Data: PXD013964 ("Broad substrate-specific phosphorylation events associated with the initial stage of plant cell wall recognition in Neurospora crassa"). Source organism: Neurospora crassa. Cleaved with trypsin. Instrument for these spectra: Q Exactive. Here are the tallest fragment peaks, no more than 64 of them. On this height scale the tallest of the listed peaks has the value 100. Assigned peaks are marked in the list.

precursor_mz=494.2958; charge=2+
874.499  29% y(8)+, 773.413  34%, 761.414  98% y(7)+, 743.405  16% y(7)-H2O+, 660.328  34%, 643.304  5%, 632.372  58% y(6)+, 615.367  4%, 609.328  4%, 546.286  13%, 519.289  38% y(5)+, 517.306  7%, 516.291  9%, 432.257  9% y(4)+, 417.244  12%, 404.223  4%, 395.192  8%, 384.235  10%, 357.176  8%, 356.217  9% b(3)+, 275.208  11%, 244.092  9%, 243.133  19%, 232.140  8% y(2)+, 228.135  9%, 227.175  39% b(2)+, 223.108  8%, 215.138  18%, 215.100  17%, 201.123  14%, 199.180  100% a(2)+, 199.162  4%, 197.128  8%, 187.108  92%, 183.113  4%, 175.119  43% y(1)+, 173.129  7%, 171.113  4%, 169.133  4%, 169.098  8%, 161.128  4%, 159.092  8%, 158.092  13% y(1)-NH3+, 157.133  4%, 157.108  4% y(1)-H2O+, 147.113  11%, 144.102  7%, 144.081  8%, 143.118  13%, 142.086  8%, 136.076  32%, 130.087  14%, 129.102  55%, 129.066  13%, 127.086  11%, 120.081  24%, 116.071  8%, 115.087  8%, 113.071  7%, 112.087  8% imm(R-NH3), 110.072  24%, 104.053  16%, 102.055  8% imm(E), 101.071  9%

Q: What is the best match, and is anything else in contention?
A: ILELSTVGR - 99%

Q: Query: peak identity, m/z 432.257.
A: The peak at m/z 432.257 is assigned to y(4)+, which represents the last 4 residues (TVGR), charge 1+.

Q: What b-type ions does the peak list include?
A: b2 and b3.

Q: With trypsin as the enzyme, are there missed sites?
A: Zero missed sites.